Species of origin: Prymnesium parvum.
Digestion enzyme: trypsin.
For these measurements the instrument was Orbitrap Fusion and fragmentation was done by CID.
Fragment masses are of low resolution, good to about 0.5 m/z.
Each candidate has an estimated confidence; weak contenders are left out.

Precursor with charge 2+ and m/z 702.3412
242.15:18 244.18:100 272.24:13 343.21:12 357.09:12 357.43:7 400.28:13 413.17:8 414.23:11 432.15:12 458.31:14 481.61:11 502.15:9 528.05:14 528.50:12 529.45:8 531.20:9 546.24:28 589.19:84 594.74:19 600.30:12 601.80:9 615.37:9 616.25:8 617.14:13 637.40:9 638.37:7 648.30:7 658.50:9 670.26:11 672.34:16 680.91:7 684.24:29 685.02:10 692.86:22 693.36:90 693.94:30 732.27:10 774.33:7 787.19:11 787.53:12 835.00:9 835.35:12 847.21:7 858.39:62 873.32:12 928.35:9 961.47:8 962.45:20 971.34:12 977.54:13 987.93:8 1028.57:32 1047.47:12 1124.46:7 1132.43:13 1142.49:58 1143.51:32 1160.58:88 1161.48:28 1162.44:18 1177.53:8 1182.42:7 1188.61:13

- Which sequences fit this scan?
  NTC(cam)GLADDVTIPK (near certain)

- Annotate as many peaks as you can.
  244.18,y2
357.43,y3
458.31,y4
546.24,b5
600.30,b6-NH3
617.14,b6
672.34,y6
693.36,precursor-H2O^2+
732.27,b7
787.53,y7
847.21,b8
858.39,y8
928.35,b9-H2O
1028.57,y10
1047.47,b10
1142.49,b11-H2O
1143.51,b11-H2O 13C
1160.58,b11
1161.48,b11 13C
1188.61,y11

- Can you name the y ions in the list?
  y2, y3, y4, y6, y7, y8, y10 and y11.

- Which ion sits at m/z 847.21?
  At m/z 847.21: b8, corresponding to the first 8 residues (NTCGLADD), charge 1+.

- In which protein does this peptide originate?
  Cathepsin X (AB1Y20_023508, A0AB34JGK4), residues 352 to 364.